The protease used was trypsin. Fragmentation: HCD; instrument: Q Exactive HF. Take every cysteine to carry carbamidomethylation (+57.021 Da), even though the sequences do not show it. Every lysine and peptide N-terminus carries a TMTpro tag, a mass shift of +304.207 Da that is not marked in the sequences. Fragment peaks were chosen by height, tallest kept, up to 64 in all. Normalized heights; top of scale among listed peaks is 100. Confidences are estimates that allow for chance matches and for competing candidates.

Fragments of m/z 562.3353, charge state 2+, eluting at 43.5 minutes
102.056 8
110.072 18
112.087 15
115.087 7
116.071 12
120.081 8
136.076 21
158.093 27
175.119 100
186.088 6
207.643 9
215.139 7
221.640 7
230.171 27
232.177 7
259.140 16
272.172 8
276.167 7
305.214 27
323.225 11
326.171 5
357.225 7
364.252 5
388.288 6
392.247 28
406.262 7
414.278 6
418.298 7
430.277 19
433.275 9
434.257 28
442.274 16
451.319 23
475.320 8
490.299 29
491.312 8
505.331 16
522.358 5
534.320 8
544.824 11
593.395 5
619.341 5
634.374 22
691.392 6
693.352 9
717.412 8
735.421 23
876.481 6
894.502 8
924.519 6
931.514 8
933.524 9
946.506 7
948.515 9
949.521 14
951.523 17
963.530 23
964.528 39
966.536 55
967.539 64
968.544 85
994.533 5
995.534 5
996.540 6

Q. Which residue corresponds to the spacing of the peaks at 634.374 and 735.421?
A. The gap amounts to 101.047; the matching residue is threonine (T) at residue mass 101.048.

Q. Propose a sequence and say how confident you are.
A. SLETLTR
Reliability: confident, 99%

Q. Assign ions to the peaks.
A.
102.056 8 E immonium
110.072 18 none
112.087 15 R-NH3 immonium
115.087 7 none
116.071 12 none
120.081 8 none
136.076 21 none
158.093 27 y1-NH3
175.119 100 y1
186.088 6 none
207.643 9 none
215.139 7 none
221.640 7 none
230.171 27 none
232.177 7 none
259.140 16 y2-NH3
272.172 8 none
276.167 7 y2
305.214 27 whole tag
323.225 11 none
326.171 5 none
357.225 7 none
364.252 5 a1
388.288 6 none
392.247 28 b1
406.262 7 none
414.278 6 none
418.298 7 none
430.277 19 none
433.275 9 none
434.257 28 none
442.274 16 none
451.319 23 none
475.320 8 none
490.299 29 y4
491.312 8 none
505.331 16 b2
522.358 5 none
534.320 8 none
544.824 11 none
593.395 5 none
619.341 5 y5
634.374 22 b3
691.392 6 none
693.352 9 none
717.412 8 b4-H2O
735.421 23 b4
876.481 6 none
894.502 8 none
924.519 6 none
931.514 8 none
933.524 9 none
946.506 7 none
948.515 9 none
949.521 14 none
951.523 17 none
963.530 23 none
964.528 39 none
966.536 55 none
967.539 64 none
968.544 85 none
994.533 5 none
995.534 5 none
996.540 6 none

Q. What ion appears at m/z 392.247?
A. m/z 392.247 represents b1, namely the first residue (S), charge 1+.

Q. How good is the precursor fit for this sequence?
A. Since the calculated m/z is 562.3357, the error works out to -0.8 ppm.

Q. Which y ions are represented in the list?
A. y1, y2, y4 and y5.